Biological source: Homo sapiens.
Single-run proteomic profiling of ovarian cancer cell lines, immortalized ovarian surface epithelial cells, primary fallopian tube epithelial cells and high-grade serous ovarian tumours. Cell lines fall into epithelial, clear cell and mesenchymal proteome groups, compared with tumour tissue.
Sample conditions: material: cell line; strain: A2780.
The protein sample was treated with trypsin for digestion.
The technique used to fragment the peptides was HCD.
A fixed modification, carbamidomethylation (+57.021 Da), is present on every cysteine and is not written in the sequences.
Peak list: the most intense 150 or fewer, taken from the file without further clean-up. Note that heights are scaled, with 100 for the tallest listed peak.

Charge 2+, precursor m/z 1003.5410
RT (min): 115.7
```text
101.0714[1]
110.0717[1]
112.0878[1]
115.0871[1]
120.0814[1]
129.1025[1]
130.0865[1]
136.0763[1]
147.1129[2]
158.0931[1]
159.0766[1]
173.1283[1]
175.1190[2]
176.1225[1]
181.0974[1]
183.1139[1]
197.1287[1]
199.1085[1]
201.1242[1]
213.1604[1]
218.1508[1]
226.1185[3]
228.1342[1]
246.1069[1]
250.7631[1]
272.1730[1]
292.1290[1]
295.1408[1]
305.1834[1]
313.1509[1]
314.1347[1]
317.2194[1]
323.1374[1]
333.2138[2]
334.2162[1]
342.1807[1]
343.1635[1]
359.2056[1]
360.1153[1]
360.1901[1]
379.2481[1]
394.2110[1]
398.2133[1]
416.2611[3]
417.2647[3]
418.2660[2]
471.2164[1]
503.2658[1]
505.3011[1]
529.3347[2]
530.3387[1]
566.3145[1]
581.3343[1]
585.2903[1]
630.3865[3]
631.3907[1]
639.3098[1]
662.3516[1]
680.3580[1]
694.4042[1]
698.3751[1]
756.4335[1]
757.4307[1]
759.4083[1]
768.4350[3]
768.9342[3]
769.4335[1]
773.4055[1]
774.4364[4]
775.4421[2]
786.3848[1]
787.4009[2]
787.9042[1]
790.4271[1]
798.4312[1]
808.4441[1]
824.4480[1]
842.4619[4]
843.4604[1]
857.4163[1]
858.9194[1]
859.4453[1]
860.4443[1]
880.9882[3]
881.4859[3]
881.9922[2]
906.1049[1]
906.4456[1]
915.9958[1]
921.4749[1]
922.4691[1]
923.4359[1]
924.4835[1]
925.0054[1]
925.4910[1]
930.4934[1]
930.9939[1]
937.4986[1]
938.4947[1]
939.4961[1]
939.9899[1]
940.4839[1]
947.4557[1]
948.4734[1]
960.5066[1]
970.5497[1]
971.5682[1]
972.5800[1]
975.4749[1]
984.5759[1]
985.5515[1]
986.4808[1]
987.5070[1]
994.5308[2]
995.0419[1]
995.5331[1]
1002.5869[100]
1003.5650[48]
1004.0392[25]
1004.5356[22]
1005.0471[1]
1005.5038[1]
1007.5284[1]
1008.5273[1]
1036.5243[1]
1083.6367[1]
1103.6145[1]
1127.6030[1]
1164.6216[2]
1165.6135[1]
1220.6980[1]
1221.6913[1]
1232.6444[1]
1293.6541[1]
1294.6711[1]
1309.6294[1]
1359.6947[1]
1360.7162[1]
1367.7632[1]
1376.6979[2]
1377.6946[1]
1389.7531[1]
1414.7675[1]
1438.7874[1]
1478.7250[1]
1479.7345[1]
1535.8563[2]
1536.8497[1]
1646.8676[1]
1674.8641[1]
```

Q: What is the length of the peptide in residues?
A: Peptide length = 19 residues.

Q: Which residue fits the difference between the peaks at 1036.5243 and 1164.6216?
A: Taking the difference yields 128.0973, in agreement with lysine (K), residue mass 128.0950.

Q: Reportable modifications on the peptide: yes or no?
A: No.

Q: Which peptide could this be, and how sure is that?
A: SASPQPAFHLKPDTPVSVK - very strong

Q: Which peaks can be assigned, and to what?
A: 101.07: imm Q, 110.07: imm H, 120.08: imm F, 129.10: y1-H2O, 130.09: y1-NH3, 147.11: y1, 159.08: b2, 181.10: int TP-H2O, 197.13: int PV, 199.11: int TP, 226.12: int PQ, 246.11: b3, 295.14: int SPQ-H2O, 313.15: int SPQ, 314.13: int PDT, 333.21: y3, 334.22: y3 13C, 343.16: b4, 379.25: int HLK, 394.21: int PQPA, 471.22: b5, 529.33: y5, 530.34: y5 13C, 630.39: y6, 631.39: y6 13C, 639.31: b7, 694.40: int PAFHLK, 768.44: y14++, 768.93: y14++ 13C, 769.43: y14++ 13C2, 786.38: b8, 824.45: y8-H2O, 842.46: y8, 843.46: y8 13C, 880.99: y16++, 881.49: y16++ 13C, 881.99: y16++ 13C2, 916.00: y17-NH3++, 921.47: b18-H2O++, 923.44: b9, 930.49: b18++, 930.99: b18++ 13C, 970.55: y9, 994.53: precursor-H2O++, 1008.53: a10, 1036.52: b10, 1083.64: y10, 1164.62: b11, 1220.70: y11, 1221.69: y11 13C, 1367.76: y12, 1376.70: b13, 1377.69: b13 13C, 1438.79: y13, 1535.86: y14, 1536.85: y14 13C, 1646.87: y15-NH3